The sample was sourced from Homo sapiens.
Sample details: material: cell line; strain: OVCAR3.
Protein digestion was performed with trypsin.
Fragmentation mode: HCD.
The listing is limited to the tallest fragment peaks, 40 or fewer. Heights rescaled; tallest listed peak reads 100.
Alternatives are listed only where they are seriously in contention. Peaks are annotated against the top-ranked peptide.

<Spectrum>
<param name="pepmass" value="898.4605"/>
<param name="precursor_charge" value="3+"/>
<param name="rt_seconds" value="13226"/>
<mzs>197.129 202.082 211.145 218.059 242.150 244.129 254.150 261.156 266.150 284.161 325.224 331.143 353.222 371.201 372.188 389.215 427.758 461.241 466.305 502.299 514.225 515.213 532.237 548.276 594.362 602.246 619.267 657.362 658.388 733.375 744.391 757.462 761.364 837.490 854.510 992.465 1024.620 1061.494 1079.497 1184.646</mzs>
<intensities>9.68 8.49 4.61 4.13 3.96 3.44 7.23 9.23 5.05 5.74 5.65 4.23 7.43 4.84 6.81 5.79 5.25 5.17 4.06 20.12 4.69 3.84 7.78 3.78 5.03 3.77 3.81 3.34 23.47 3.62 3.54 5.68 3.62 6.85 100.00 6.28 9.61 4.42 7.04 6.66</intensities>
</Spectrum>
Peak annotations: {"internal PV": 197.129, "b2+": 202.082, "internal PL": 211.145, "internal C[Carbamidomethyl]G": 218.059, "internal LQ": 242.150, "y2-NH3+": 244.129, "internal PVG": 254.150, "y2+": 261.156, "internal VSP-H2O": 266.150, "internal VSP": 284.161, "internal C[Carbamidomethyl]GI": 331.143, "y3-H2O+": 371.201, "y3-NH3+": 372.188, "y3+": 389.215, "y8++": 427.758, "internal SPLY": 461.241, "internal PVGVL": 466.305, "y4+": 502.299, "b6-H2O+": 514.225, "b6-NH3+": 515.213, "b6+": 532.237, "internal PVGVLQ": 594.362, "b7-NH3+": 602.246, "b7+": 619.267, "internal PLYSPV": 657.362, "y6+": 658.388, "y7+": 757.462, "y8-NH3+": 837.490, "y8+": 854.510, "b10+": 992.465, "y10+": 1024.620, "b11-H2O+": 1061.494, "b11+": 1079.497, "y11+": 1184.646}
Likeliest peptide: NSSSGVSPLYSPVSFC[Carbamidomethyl]GIPVGVLQNK
Confidence in the match: almost certain, 99%
Calculated monoisotopic mass: 2692.3531 Da | Cleavages seen: 13 of 25 | Source protein: WD repeat-containing protein 11 (WDR11, Q9BZH6) | Location: 396-421 | Taxon: Homo sapiens | Order taken from the database: N1-S2, S3-V6, P8-Y10, P12-F15, G17-I18, G21-V22, N25-K26